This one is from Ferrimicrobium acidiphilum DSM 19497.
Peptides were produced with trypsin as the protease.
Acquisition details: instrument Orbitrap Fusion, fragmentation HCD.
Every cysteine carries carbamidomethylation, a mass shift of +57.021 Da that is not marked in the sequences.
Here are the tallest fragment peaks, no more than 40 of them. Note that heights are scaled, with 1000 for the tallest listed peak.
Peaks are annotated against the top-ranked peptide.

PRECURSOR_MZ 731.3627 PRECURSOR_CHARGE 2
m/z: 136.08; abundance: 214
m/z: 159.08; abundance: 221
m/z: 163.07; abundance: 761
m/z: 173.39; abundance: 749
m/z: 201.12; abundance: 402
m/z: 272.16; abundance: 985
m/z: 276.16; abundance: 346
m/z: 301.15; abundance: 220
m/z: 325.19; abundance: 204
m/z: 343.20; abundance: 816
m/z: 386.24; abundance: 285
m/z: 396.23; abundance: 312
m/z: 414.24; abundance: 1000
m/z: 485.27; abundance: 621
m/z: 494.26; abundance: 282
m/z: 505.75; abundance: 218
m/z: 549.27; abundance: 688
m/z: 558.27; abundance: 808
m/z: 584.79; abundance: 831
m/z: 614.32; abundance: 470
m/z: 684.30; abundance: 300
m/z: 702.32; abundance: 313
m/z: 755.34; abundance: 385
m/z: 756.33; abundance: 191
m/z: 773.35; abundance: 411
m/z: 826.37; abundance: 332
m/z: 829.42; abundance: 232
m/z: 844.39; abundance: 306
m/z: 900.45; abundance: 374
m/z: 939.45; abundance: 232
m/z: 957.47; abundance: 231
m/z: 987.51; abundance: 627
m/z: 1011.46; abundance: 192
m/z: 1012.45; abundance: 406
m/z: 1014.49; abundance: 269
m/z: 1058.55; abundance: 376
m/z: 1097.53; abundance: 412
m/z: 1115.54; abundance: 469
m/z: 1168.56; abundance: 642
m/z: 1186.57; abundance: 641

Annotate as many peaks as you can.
{"b2+": 159.08, "y2+": 163.07, "internal LS": 201.12, "b3+": 272.16, "y3+": 276.16, "b4-H2O+": 325.19, "b4+": 343.20, "a5+": 386.24, "b5-H2O+": 396.23, "b5+": 414.24, "b6+": 485.27, "b7+": 614.32, "b9+": 829.42, "b10+": 900.45, "b11+": 1014.49, "b12-H2O+": 1097.53, "b12+": 1115.54, "b13-H2O+": 1168.56, "b13+": 1186.57}

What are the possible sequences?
{"SALAAAESQANTALSG": "99%"}

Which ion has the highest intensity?
The ion b5+ gives the peak at m/z 414.24; it corresponds to the first 5 residues (SALAA), charge 1+.

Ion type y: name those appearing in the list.
y2 and y3.

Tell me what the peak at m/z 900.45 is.
m/z 900.45 is assigned as b10+, that is, the first 10 residues (SALAAAESQA), charge 1+.